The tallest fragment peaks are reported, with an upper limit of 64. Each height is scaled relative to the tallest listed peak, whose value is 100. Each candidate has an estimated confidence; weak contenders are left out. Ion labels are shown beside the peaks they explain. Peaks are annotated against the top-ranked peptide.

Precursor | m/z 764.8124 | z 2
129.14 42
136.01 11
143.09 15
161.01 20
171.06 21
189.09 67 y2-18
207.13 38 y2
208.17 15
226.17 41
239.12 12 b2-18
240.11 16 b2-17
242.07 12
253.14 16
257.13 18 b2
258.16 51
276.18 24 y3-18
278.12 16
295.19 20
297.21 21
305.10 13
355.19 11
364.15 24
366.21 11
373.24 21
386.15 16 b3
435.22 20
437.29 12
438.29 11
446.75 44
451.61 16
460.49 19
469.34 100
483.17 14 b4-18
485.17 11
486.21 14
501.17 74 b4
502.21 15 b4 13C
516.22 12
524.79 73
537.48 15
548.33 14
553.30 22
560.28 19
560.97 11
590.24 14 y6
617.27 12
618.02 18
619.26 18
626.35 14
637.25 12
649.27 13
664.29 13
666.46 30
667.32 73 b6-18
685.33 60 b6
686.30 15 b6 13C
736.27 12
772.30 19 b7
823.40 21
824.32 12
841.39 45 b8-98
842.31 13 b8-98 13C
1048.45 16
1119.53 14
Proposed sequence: KQEDPSSS[Phospho]PQASTS (95%)
Elemental formula: C57H94N17O30P
Theoretical neutral mass: 1527.6090 Da
Error: +0.8 ppm
Cleavages seen: 7 of 13
Taxon: Mus musculus
Measured neutral mass: 1527.610 Da

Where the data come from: The sample under study is from Mus musculus. Analysis was carried out on Orbitrap Fusion Lumos. Fragment m/z values are accurate only to about 0.5.